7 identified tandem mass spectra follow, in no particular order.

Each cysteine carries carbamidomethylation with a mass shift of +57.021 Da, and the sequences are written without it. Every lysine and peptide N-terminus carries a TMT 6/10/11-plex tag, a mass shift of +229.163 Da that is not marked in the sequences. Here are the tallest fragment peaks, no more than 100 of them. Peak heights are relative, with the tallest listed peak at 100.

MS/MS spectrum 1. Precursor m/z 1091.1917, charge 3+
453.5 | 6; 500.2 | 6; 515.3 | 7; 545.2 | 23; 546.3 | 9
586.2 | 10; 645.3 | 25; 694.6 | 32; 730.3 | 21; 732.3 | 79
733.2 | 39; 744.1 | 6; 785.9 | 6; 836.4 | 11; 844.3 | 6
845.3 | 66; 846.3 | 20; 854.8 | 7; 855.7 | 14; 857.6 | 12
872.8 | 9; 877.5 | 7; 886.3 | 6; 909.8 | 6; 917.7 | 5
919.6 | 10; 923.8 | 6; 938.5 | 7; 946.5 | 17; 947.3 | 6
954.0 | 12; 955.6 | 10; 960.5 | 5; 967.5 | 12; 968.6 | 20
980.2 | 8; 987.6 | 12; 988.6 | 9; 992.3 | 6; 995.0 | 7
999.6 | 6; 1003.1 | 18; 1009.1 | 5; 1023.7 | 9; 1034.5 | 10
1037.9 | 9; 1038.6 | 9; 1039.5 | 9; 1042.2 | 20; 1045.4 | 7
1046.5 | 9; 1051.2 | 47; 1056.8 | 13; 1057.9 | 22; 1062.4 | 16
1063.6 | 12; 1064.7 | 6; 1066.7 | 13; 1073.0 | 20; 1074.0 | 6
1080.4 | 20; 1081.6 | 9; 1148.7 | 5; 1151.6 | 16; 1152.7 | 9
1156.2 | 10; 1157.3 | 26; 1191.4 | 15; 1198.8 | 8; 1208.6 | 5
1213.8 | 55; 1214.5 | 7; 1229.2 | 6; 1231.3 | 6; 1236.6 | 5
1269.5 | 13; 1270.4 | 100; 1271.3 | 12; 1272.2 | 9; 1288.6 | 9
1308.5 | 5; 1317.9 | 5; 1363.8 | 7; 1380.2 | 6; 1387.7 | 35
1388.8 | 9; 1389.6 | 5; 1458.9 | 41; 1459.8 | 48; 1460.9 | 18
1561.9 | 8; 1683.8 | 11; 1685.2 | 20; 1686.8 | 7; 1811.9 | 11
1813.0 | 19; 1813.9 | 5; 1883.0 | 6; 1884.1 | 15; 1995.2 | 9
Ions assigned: 732.3 y7, 845.3 y8, 1458.9 b12, 733.2 y7 isotope, 1387.7 b11, 694.6 b11^2+, 545.2 b3, 846.3 y8 isotope, 1269.5 y12-H2O or b22^2+, 836.4 b6, 1683.8 b14, 1811.9 y17, 546.3 b3 isotope, 1388.8 b11 isotope, 1288.6 b10, 1883.0 y18, 1208.6 y23-H2O^2+
Likeliest peptide: APM[Oxidation]PPPPPEEVAPQPDSSLEILPEDEDGA at M+2
Conf.: 90%
Not ruled out: none in contention

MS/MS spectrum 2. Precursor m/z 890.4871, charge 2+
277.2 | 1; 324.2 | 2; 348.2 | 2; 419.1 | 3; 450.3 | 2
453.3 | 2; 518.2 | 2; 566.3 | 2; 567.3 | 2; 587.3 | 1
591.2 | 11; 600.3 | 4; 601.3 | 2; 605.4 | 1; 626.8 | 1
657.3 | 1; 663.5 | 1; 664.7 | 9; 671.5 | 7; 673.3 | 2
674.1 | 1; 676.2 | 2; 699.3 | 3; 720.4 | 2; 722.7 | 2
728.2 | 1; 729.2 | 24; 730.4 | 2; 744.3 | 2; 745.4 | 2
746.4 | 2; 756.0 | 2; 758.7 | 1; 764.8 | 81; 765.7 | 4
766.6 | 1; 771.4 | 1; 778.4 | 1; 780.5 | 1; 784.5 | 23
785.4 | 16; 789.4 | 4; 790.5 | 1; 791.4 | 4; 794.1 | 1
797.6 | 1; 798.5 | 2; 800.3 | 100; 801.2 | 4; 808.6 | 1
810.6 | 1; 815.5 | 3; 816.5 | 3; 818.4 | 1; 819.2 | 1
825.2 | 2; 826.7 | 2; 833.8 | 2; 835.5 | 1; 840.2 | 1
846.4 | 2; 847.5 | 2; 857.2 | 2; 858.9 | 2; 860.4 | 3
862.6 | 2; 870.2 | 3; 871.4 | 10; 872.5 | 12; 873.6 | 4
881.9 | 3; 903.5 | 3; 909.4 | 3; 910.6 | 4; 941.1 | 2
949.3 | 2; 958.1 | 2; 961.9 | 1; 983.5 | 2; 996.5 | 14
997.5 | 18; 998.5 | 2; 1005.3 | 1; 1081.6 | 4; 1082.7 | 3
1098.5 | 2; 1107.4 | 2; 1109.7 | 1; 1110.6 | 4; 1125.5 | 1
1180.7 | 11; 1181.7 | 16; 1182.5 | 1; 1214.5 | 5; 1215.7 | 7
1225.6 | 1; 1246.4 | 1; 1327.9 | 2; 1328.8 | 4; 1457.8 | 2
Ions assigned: 784.5 b5, 996.5 y9, 1180.7 b9, 871.4 b6, 671.5 b4, 1081.6 b8, 600.3 y5, 1082.7 b8 isotope, 699.3 y6, 909.4 y8, 453.3 y4, 1327.9 b10
Likeliest peptide: VQDVISPIVFEAAY
Conf.: 90%
Not ruled out: none in contention

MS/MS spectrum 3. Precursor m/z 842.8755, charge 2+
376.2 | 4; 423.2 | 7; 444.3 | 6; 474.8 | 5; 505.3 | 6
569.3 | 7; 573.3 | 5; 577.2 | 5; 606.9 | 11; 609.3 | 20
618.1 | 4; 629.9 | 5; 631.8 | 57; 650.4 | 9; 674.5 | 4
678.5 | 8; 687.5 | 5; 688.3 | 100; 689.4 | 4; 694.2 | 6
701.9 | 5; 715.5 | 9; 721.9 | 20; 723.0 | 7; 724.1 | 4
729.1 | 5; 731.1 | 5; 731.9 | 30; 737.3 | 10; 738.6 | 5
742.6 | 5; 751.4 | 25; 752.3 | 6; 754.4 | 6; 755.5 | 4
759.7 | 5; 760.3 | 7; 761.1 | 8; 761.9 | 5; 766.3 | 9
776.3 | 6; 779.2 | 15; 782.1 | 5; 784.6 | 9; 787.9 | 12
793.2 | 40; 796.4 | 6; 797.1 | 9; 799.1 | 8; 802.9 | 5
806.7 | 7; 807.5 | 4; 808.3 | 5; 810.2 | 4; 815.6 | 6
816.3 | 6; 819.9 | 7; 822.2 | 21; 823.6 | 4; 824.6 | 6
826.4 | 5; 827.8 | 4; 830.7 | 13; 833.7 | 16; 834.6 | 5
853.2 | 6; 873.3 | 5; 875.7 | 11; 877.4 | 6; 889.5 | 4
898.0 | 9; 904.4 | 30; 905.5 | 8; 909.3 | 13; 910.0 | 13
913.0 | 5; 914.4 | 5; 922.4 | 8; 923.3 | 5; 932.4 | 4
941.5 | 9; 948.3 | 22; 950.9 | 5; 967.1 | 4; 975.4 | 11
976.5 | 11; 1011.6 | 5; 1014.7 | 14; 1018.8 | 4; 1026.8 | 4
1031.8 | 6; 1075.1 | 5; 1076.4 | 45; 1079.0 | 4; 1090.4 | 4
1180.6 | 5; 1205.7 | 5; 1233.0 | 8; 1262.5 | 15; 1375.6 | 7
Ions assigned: 1076.4 b8, 948.3 b7, 609.3 y5, 833.7 parent-H2O^2+, 1262.5 b9, 976.5 y9-H2O, 737.3 y6, 1375.6 b10, 423.2 y4, 505.3 b2, 877.4 b6, 1180.6 y11
Likeliest peptide: DCGEDAAQWISGF
Conf.: 90%
Not ruled out: none in contention

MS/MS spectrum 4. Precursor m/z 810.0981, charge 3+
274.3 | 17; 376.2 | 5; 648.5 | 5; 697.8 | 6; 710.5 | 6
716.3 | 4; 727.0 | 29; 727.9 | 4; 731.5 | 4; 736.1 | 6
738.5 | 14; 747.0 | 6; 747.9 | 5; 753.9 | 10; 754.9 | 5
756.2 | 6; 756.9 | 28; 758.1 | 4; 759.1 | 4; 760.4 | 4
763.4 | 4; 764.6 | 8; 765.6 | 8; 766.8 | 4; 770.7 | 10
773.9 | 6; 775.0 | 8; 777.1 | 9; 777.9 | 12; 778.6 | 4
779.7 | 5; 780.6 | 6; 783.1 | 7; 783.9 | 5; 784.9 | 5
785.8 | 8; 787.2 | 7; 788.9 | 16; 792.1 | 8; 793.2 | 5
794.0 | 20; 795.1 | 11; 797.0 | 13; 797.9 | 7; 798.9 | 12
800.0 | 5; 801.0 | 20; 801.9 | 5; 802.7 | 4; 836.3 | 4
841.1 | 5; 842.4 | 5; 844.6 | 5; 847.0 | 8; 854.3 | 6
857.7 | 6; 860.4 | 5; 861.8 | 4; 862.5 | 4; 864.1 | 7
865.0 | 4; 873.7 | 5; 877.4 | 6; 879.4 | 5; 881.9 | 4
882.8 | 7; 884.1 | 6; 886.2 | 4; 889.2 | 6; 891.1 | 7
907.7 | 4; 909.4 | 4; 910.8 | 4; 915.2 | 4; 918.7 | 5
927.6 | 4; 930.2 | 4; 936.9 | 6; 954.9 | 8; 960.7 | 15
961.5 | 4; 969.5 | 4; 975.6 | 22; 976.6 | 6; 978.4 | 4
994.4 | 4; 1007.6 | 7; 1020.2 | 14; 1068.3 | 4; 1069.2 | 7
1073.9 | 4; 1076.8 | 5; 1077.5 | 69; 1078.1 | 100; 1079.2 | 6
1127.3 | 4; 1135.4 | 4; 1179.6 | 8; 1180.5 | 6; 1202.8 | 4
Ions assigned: 1077.5 b17^2+, 727.0 y12^2+, 975.6 b7, 274.3 y2, 1020.2 b16^2+, 753.9 b12^2+, 976.6 b7 isotope, 978.4 y8
Likeliest peptide: AIFVTVDTPYLGNRFDDVR at M+1
Conf.: 99%
Not ruled out: none in contention

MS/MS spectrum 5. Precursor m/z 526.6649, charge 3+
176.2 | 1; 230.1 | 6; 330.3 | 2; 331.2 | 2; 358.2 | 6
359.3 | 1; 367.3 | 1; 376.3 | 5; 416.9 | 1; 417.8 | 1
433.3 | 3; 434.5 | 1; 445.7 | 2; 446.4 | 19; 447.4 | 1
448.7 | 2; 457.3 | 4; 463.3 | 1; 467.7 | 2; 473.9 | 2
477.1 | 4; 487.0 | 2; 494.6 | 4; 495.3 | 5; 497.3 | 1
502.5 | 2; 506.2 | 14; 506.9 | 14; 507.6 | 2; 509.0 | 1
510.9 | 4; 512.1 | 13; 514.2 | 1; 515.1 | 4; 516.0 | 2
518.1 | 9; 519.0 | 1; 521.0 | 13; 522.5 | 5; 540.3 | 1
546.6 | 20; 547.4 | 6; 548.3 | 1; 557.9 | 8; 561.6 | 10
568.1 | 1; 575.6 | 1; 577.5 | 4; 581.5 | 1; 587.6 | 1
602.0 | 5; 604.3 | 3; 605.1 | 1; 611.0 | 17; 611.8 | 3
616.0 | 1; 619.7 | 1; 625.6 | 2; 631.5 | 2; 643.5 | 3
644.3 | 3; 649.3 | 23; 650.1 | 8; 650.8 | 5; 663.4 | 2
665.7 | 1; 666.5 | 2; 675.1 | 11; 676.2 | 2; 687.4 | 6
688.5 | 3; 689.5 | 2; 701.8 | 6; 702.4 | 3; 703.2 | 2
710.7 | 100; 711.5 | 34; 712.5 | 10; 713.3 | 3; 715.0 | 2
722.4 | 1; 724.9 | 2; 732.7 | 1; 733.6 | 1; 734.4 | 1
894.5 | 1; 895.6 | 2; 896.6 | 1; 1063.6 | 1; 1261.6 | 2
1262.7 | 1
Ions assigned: 446.4 y4^2+, 611.0 y7^2+, 521.0 parent-H2O^3+, 561.6 y6^2+, 687.4 b4, 358.2 b1, 376.3 y1, 510.9 y5^2+, 457.3 b2, 688.5 b4 isotope, 330.3 a1, 359.3 b1 isotope
Likeliest peptide: QVTEGTKK
Conf.: 99%
Not ruled out: none in contention

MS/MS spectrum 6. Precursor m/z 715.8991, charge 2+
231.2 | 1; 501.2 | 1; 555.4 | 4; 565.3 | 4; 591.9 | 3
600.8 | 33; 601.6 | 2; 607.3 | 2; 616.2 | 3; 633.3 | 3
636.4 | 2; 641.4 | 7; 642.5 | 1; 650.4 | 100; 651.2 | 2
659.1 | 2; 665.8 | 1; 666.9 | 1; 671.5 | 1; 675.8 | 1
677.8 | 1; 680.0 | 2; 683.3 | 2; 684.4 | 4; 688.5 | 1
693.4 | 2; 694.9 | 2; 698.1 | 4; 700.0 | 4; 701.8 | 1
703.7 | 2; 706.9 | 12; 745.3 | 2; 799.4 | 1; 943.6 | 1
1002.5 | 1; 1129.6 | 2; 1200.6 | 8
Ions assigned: 706.9 parent-H2O^2+, 1200.6 b10, 555.4 b3, 684.4 b4, 1129.6 b9, 943.6 b7, 231.2 y2
Likeliest peptide: VLIEDGSGEAVL
Conf.: 90%
Not ruled out: none in contention

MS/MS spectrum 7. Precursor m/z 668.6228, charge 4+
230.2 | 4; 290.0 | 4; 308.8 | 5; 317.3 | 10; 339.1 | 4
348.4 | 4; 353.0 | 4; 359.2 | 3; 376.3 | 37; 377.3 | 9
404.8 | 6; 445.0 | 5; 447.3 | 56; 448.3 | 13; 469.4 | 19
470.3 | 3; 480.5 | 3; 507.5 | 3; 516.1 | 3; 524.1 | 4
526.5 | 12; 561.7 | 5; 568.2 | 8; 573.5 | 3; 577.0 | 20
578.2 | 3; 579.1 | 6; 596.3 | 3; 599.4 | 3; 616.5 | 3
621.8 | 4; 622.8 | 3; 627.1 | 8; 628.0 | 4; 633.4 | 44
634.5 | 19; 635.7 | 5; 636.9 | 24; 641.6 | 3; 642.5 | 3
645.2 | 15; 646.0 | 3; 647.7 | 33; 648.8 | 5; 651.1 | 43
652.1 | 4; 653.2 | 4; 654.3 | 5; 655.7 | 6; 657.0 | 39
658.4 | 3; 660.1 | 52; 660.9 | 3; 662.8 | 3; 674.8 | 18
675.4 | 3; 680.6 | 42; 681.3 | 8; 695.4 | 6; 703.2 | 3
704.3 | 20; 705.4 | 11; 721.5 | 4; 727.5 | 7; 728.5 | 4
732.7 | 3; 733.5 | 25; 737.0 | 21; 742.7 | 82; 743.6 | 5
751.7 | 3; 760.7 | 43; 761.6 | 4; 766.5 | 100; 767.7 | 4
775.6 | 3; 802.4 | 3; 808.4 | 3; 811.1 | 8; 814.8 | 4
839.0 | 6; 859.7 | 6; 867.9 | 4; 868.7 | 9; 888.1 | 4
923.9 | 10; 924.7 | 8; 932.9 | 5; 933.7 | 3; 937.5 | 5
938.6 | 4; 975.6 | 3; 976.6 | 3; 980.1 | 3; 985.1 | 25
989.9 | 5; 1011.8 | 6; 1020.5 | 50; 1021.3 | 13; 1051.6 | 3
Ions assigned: 766.5 b17^3+, 742.7 b16^3+, 447.3 y2, 660.1 y14^3+, 1020.5 b15^2+, 633.4 y3, 760.7 y10^2+, 680.6 b15^3+, 657.0 b14^3+, 376.3 y1, 704.3 y4, 577.0 b8^2+, 469.4 b6^2+, 448.3 y2 isotope, 526.5 b7^2+, 705.4 y4 isotope, 317.3 y3^2+, 377.3 y1 isotope, 695.4 b4, 937.5 b6, 775.6 y5, 1051.6 b7, 596.3 b3, 808.4 b5
Likeliest peptide: HQTVLENTN[Deamidated]GKNTAAWAK
Conf.: 95%
Not ruled out: none in contention

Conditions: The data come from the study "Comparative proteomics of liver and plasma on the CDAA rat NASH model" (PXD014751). Sample from Rattus norvegicus. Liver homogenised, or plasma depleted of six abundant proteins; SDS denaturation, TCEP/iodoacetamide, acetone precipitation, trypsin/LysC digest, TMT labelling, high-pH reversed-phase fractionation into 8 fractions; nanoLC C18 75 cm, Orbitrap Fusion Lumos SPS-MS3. The digestion used trypsin. MS2 spectra: CID, acquired on Orbitrap Fusion Lumos. Fragments were measured at unit resolution, so match them within 0.5 m/z.